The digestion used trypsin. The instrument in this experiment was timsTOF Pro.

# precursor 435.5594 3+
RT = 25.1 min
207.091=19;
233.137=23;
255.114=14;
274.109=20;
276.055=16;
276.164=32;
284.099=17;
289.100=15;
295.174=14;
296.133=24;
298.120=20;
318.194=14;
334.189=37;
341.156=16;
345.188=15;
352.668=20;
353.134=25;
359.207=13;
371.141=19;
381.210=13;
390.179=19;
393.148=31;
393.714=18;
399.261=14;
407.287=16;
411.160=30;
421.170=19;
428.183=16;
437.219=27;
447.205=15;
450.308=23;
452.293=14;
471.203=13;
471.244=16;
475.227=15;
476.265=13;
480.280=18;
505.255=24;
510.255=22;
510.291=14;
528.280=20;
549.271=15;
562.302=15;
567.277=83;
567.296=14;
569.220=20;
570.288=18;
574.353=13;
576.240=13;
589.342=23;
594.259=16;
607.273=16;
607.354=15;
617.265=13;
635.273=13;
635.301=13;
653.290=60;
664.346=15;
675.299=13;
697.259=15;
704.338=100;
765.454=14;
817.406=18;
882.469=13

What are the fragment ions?
352.668 → y6++
359.207 → b3
381.210 → y3
411.160 → int. HGES
421.170 → int. GESF
510.255 → y4
549.271 → y5-H2O
567.277 → y5
704.338 → y6
817.406 → y7

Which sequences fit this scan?
1. MKVELHGESFK	99%

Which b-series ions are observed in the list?
b3.

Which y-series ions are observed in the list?
y3, y4, y5, y6 and y7.

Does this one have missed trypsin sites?
The enzyme failed to cut after K2, giving a count of 1.

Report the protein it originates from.
Alpha-2-macroglobulin-like isoform X2 (LOC109067848, A0A9Q9Y0I3, Cyprinus carpio), residues 101 to 111; the same sequence is also encoded elsewhere (other genes: 10).